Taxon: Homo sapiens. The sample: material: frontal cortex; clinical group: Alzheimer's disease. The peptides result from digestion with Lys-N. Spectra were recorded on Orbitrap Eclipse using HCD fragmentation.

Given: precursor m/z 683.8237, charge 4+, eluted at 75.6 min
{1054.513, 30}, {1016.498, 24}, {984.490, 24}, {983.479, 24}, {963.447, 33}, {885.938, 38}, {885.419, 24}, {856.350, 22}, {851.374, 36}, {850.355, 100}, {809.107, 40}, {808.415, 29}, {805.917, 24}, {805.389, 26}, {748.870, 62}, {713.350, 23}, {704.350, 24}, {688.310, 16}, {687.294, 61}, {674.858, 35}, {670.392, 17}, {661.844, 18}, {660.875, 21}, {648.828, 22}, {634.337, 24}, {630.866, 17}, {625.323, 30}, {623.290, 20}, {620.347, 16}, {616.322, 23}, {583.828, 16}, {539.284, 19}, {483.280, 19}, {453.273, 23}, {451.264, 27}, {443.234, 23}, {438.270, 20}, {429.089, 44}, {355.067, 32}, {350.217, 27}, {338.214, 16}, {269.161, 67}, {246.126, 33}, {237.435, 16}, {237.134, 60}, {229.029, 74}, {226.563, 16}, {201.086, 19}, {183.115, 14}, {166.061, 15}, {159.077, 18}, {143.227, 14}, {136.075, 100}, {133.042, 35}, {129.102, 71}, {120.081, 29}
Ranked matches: {"KNDEAEYIC[+57.0215]IAENKAGEQDATIHL": "fairly confident, 90%"}
Chemical formula: C115H182N32O43S; Calculated monoisotopic mass: 2731.2759 Da; Precursor error: -3.7 ppm; Cleavages seen: 10 of 23; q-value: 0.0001; Source protein: Neural cell adhesion molecule 1 (NCAM1, P13591); Organism: Homo sapiens; Measured neutral mass: 2731.266 Da
Identified fragments:
{1054.513, 30} <y10>, {1016.498, 24} <none>, {984.490, 24} <y9 13C>, {983.479, 24} <y9>, {963.447, 33} <b8>, {885.938, 38} <none>, {885.419, 24} <y16(2+)>, {856.350, 22} <none>, {851.374, 36} <none>, {850.355, 100} <b7>, {809.107, 40} <none>, {808.415, 29} <none>, {805.917, 24} <none>, {805.389, 26} <none>, {748.870, 62} <y14(2+)>, {713.350, 23} <y13(2+)>, {704.350, 24} <y13-H2O(2+)>, {688.310, 16} <none>, {687.294, 61} <b6>, {674.858, 35} <none>, {670.392, 17} <none>, {661.844, 18} <none>, {660.875, 21} <none>, {648.828, 22} <y12(2+)>, {634.337, 24} <none>, {630.866, 17} <none>, {625.323, 30} <none>, {623.290, 20} <y22(4+)>, {620.347, 16} <none>, {616.322, 23} <none>, {583.828, 16} <none>, {539.284, 19} <none>, {483.280, 19} <none>, {453.273, 23} <none>, {451.264, 27} <none>, {443.234, 23} <none>, {438.270, 20} <none>, {429.089, 44} <none>, {355.067, 32} <none>, {350.217, 27} <none>, {338.214, 16} <none>, {269.161, 67} <y2>, {246.126, 33} <none>, {237.435, 16} <none>, {237.134, 60} <none>, {229.029, 74} <none>, {226.563, 16} <none>, {201.086, 19} <none>, {183.115, 14} <none>, {166.061, 15} <none>, {159.077, 18} <none>, {143.227, 14} <none>, {136.075, 100} <Y immonium>, {133.042, 35} <C(cam) immonium>, {129.102, 71} <none>, {120.081, 29} <none>